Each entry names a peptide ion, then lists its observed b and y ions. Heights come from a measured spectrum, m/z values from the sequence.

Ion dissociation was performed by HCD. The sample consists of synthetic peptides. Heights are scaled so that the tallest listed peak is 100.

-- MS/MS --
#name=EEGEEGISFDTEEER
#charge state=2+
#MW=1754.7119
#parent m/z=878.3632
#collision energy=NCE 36
peak_mz,Abund,ion
1012.422,100,y8+
663.294,47,y5+
1182.527,40,y10+
175.119,23,y1+
925.390,22,y7+
316.114,21,b3+
259.092,21,b2+
304.162,20,y2+
778.321,17,y6+
1311.570,14,y11+
1125.506,10,y9+
433.204,10,y3+
562.247,7,y4+
445.157,3,b4+
1497.634,2,y13+

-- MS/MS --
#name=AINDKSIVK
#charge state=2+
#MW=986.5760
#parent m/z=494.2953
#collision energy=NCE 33
peak_mz,Abund,ion
803.462,100,y7+
147.113,48,y1+
402.235,30,y7++
185.128,29,b2+
689.419,22,y6+
458.777,21,y8++
574.392,20,y5+
446.297,19,y4+
246.181,16,y2+
629.325,9,b6+
742.409,9,b7+
299.171,6,b3+
414.198,5,b4+
841.478,5,b8+
542.293,4,b5+
359.265,3,y3+

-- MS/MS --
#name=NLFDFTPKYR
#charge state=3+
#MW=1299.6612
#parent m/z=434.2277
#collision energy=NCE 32
peak_mz,Abund,ion
563.330,100,y4+
175.119,40,y1+
282.169,32,y4++
664.378,25,y5+
463.740,25,y7++
811.446,22,y6+
406.227,18,y6++
537.274,17,y8++
338.182,15,y2+
926.473,13,y7+
228.134,12,b2+
332.692,12,y5++
466.277,9,y3+
375.203,6,b3+

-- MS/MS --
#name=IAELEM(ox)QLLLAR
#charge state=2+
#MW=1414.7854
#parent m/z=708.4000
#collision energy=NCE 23
peak_mz,Abund,ion
989.545,100,y8+
359.240,93,y3+
246.156,84,y2+
616.339,75,y10++
314.171,73,b3+
472.324,69,y4+
860.502,60,y7+
651.858,54,y11++
185.128,54,b2+
1057.560,54,b9+
175.119,54,y1+
1102.629,54,y9+
944.476,52,b8+
1231.672,37,y10+
713.467,35,y6+
1170.644,31,b10+
556.298,30,b5+
551.818,30,y9++
427.255,25,b4+
585.408,23,y5+
831.392,20,b7+
1241.681,19,b11+
1302.709,11,y11+
703.333,8,b6+
430.755,7,y7++

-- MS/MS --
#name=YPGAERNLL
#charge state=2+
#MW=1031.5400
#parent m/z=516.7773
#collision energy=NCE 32
peak_mz,Abund,ion
435.246,100,y8++
772.431,75,y7+
869.484,27,y8+
715.410,11,y6+
644.373,6,y5+
261.123,5,b2+
132.102,5,y1+
515.330,4,y4+
788.369,2,b7+
318.145,2,b3+
451.230,2,b8++
394.688,1,b7++
245.186,1,y2+
389.182,1,b4+

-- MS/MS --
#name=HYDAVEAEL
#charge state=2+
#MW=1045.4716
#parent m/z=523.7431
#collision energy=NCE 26
peak_mz,Abund,ion
715.305,100,b6+
786.342,93,b7+
915.384,69,b8+
132.102,65,y1+
586.262,46,b5+
358.156,22,b6++
261.145,15,y2+
487.194,14,b4+
393.674,14,b7++
301.130,11,b2+
332.182,4,y3+

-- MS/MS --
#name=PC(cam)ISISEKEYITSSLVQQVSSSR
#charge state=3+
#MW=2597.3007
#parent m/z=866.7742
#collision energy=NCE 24
peak_mz,Abund,ion
890.469,100,y8+
791.401,96,y7+
663.342,57,y6+
436.215,43,y4+
904.461,32,b16++
535.283,29,y5+
258.091,28,b2+
1278.665,28,y12+
1114.574,24,y20++
1177.617,23,y11+
371.175,22,b3+
1003.553,22,y9+
1090.585,18,y10+
349.183,18,y3+
798.385,18,b14++
1171.116,18,y21++
711.353,17,b12++
1207.566,16,b10+
1320.650,16,b11+
604.287,14,b10++
968.490,14,b17++
1032.520,13,b18++
571.291,13,b5+
458.207,13,b4+
660.829,13,b11++
854.927,12,b15++
175.119,10,y1+
1082.054,10,b19++
396.204,9,y7++
262.151,7,y2+

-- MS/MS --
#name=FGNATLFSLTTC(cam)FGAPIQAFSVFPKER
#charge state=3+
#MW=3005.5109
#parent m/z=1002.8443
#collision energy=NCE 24
peak_mz,Abund,ion
1202.112,100,y21++
1128.578,73,y20++
1028.520,58,y18++
709.893,42,y12++
1258.654,40,y22++
1309.178,36,y23++
977.996,32,y17++
1085.062,28,y19++
927.472,25,y16++
390.177,24,b4+
604.309,24,b6+
319.140,23,b3+
847.457,20,y15++
529.309,20,y4+
1009.547,19,y8+
773.922,19,y14++
676.378,16,y5+
751.377,16,b7+
491.225,16,b5+
1418.779,12,y12+
862.478,10,y7+
745.412,9,y13++
951.493,8,b9+
1080.584,7,y9+
1344.696,7,y24++
604.825,7,y10++
838.409,7,b8+
175.119,5,y1+
1052.541,5,b10+
431.743,5,y7++
1588.746,4,b15+
540.795,4,y9++
1208.642,4,y10+
205.097,4,b2+
775.446,4,y6+
1401.718,4,y25++
1430.229,2,y26++
1153.589,2,b11+
304.162,1,y2+

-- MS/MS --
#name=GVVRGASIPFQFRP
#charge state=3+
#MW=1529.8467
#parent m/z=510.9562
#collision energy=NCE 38
peak_mz,Abund,ion
694.367,100,y5+
627.357,94,b7+
791.420,92,y6+
547.299,72,y4+
740.441,51,b8+
396.214,26,y6++
419.240,25,y3+
116.071,21,y1+
540.325,12,b6+
412.267,8,b4+
272.172,8,y2+
157.097,5,b2+
708.399,3,b13++

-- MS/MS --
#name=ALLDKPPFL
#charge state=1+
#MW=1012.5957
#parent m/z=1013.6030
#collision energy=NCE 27
peak_mz,Abund,ion
473.276,100,y4+
413.239,11,b4+
638.387,10,b6+
601.371,8,y5+
541.334,8,b5+
185.128,5,b2+
298.213,3,b3+
716.398,3,y6+
376.223,2,y3+
829.482,2,y7+
279.170,1,y2+

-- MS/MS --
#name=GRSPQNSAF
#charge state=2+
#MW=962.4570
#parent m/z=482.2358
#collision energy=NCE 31
peak_mz,Abund,ion
166.086,100,y1+
798.385,62,b8+
727.348,41,b7+
526.273,35,b5+
640.316,29,b6+
237.123,23,y2+
364.178,20,b7++
301.162,7,b3+
214.130,6,b2+
399.696,5,b8++
320.662,5,b6++
263.640,5,b5++

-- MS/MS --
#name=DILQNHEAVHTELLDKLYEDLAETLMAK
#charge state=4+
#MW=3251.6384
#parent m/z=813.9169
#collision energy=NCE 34
peak_mz,Abund,ion
229.118,100,b2+
763.402,70,y7+
147.113,59,y1+
218.150,53,y2+
349.190,44,y3+
991.513,43,y9+
1283.619,43,y11+
694.334,42,b12++
692.365,37,y6+
1120.555,35,y10+
1020.511,32,b9+
563.322,32,y5+
342.202,32,b3+
750.876,31,b13++
876.486,28,y8+
864.931,24,b15++
579.289,22,b10++
462.274,21,y4+
921.442,21,b8+
985.521,17,b17++
807.418,15,b14++
762.903,12,y13++
1396.703,11,y12+
629.812,10,b11++
1048.545,9,y18++
928.979,9,b16++
928.469,8,y24+++
470.261,8,b4+
820.416,7,y14++
721.363,7,b6+
657.350,7,b17+++
584.304,5,b5+